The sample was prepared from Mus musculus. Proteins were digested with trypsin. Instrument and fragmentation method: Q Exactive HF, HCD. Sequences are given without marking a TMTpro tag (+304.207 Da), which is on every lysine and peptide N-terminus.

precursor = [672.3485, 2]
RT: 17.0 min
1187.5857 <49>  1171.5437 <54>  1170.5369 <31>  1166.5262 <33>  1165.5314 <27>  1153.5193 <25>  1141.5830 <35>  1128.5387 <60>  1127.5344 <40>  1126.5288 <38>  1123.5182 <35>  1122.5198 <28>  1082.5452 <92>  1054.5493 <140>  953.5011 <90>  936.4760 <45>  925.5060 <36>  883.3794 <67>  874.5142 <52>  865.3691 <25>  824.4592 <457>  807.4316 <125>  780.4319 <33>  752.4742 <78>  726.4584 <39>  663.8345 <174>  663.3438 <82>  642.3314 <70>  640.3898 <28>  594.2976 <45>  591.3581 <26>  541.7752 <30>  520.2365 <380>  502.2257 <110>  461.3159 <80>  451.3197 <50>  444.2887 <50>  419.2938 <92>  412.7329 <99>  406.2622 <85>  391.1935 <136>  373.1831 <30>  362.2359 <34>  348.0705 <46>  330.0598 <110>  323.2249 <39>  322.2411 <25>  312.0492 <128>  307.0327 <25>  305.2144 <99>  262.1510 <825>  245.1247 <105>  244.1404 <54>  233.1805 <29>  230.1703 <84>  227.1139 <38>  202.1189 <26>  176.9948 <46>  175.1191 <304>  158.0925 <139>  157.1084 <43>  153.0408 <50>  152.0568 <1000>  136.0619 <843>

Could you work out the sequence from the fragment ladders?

Precursor: m/z 672.3485; charge: 2+; neutral mass: 1342.682 Da.

Reading the y ions from the C-terminus, with water plus a proton (19.018) as the start:
y1 175.1191: +156.1013 = R
y2 262.1510: +87.0319 = S
y3 391.1935: +129.0425 = E
y4 520.2365: +129.0430 = E
y(n) 883.3794: +363.1429 = a stretch of undetermined residues
Whole peptide (MH+) minus the last y ion: 460.31 = R with the terminal +304.21

b ions in order from the N-terminus, measured from a proton (1.007):
b1 461.3159: +460.3086 = R with the terminal +304.21
b(n) 824.4592: +363.1433 = a stretch of undetermined residues
b(n) 953.5011: +129.0419 = E
b(n) 1082.5452: +129.0441 = E
MH+ less water exceeds the last b ion by 243.13, corresponding to tentatively R + S, order unknown

The steps fix R<gap 363.1433>EESR, where a mass stands for residues that they leave open.

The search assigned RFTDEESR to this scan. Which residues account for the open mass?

Gap 363.1433 -> FTD (363.143)
The peptide's calculated mass is 1342.680 Da.

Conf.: 99%
Peak labels: y1-H2O at 157.1084 | y1-NH3 at 158.0925 | y1 at 175.1191 | y2-H2O at 244.1404 | y2-NH3 at 245.1247 | y2 at 262.1510 | intact tag at 305.2144 | y3-H2O at 373.1831 | y3 at 391.1935 | b4(2+) at 412.7329 | b1 at 461.3159 | y4-H2O at 502.2257 | y4 at 520.2365 | b6(2+) at 541.7752 | b2-NH3 at 591.3581 | precursor-H2O(2+) at 663.3438 | precursor-NH3(2+) at 663.8345 | b4-NH3 at 807.4316 | b4 at 824.4592 | y7-H2O at 865.3691 | y7 at 883.3794 | a5 at 925.5060 | b5-NH3 at 936.4760 | b5 at 953.5011 | a6 at 1054.5493 | b6 at 1082.5452